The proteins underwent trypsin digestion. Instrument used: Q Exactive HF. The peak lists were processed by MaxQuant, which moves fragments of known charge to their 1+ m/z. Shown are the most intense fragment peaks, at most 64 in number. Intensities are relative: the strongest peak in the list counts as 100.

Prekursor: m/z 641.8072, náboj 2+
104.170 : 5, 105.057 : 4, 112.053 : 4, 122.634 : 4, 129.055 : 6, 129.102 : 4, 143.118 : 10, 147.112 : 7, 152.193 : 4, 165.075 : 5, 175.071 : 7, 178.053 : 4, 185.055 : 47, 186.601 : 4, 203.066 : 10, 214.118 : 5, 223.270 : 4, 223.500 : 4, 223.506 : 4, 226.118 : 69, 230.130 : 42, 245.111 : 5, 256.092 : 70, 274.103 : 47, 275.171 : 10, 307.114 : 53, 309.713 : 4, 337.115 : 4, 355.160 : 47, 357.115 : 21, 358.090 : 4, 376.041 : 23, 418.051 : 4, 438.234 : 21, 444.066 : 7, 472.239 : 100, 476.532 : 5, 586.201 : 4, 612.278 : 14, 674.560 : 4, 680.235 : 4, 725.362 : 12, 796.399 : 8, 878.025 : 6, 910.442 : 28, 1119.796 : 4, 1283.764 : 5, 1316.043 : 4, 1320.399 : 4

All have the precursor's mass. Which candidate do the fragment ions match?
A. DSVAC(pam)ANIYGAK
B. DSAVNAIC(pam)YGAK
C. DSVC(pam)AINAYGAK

Selected: B, DSAVNAIC(pam)YGAK.

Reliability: probable, 90%
Identified fragments:
129.102	y1-18
147.112	y1
175.071	a2
185.055	b2-18
203.066	b2
214.118	VN internal
256.092	b3-18
274.103	b3
275.171	y3
355.160	b4-18
438.234	y4
612.278	y5
725.362	y6
796.399	y7
910.442	y8